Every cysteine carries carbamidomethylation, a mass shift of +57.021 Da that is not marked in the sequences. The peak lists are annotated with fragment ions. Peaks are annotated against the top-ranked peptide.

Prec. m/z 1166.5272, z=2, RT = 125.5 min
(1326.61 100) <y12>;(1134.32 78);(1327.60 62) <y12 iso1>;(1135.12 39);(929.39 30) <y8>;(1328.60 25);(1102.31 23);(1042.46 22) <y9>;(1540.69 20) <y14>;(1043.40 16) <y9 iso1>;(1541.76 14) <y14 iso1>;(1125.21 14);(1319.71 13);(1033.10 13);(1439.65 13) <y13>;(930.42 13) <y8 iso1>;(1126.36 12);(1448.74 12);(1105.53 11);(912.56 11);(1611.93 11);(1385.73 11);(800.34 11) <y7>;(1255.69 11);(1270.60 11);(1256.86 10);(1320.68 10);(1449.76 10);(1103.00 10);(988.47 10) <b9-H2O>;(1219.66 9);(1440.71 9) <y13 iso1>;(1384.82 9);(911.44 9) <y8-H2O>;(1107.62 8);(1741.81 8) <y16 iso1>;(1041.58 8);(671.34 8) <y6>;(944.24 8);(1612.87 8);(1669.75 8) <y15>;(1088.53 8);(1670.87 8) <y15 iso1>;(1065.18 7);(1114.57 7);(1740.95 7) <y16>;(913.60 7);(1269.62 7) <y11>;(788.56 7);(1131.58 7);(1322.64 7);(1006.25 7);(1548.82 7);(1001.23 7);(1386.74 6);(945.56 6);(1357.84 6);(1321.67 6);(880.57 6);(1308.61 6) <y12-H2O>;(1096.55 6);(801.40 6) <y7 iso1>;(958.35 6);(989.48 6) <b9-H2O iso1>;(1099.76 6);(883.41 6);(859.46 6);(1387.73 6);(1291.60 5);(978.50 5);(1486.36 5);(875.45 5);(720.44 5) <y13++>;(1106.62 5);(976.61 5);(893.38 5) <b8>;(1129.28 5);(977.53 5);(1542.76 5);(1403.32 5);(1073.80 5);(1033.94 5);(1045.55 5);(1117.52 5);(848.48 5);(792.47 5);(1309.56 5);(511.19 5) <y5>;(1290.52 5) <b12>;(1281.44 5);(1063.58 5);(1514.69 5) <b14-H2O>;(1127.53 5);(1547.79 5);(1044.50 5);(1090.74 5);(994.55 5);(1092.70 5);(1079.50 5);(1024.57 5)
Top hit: M(ox)AEDEAETIGNLIEECGGLEK(+8)
Conf.: confident
Close rivals: none close
Elemental formula: C88[13C]6H154N22[15N]2O40S2; Precursor mass error: +2.6 ppm; Bond coverage: 11 of 20; Source protein: Importin subunit alpha-3 (KPNA4, O00629); Species: Homo sapiens

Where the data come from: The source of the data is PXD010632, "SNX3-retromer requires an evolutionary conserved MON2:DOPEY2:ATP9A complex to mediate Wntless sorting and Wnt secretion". Material from Homo sapiens was analysed. Sample details: strain: RPE-1; material: cell lysate; extract: GFP nanotrap immunoprecipitation; silac channels: GFP (light), GFP-SNX3 (medium), GFP-SNX12 (heavy). The enzyme used for digestion was trypsin. The measurements used LTQ Orbitrap Velos as the mass spectrometer and CID for fragmentation. Fragment m/z values are accurate only to about 0.5.